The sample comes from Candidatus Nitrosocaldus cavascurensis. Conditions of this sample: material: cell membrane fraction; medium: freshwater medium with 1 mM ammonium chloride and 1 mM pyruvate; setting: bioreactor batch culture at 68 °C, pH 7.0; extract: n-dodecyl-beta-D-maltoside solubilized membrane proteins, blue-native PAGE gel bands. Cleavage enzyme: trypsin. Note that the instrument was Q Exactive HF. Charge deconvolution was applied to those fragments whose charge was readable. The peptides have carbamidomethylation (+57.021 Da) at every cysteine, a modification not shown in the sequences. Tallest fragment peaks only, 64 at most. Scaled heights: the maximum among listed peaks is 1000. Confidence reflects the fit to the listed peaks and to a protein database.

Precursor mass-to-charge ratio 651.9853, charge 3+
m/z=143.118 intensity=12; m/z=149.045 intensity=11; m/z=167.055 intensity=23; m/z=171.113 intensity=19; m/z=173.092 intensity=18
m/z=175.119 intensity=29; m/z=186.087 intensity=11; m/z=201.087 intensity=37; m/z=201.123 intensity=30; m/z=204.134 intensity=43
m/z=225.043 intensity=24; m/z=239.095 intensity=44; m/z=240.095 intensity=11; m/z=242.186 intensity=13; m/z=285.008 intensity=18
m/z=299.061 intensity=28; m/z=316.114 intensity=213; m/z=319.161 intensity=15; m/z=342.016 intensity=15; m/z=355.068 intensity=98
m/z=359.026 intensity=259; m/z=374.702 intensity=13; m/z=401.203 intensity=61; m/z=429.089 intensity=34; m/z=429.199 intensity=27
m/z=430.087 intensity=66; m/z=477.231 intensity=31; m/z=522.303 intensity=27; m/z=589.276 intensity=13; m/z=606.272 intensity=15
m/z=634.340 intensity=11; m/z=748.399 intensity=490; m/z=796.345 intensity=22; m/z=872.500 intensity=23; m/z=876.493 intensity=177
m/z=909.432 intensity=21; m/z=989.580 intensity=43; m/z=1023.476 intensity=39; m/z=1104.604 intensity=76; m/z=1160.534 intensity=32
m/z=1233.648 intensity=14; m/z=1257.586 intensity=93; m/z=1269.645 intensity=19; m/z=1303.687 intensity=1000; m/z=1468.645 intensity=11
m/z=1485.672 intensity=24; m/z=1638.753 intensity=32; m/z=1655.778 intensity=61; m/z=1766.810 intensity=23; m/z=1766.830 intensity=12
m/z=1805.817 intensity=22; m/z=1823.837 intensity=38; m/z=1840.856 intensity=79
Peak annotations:
* 204.134 = y2 +GK
* 319.161 = y3 +D
* 477.231 = y5 +SA
* 606.272 = y6 +E
* 796.345 = y7 +W(+3.99)
* 909.432 = y8 +L
* 1023.476 = y9 +N
* 1160.534 = y10 +H
* 1257.586 = y11 +P
* 1485.672 = y13 +NN
* 1655.778 = y15 +GL
* 1840.856 = y17 +GQ
* 171.113 = b2 +IG
* 1468.645 = y13-NH3
* 1638.753 = y15-NH3
* 1766.810 = y16-NH3
* 1823.837 = y17-NH3
* 143.118 = a2
Likeliest peptide: IGQGLNNPHNLW(+3.99)ESADGK
P(correct): 90%
Modifications: oxidation to kynurenine on W12
Theoretical neutral mass: 1952.9341 Da
Mass error: +0.0 ppm
Explained intensity: 17%
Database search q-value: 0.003
Protein: YNCE-like beta-propeller domain-containing protein (NCAV_0415, A0A2K5APS5)
Species: Candidatus Nitrosocaldus
Order not shown by the fragments: G4-L5, S14-A15, G17-K18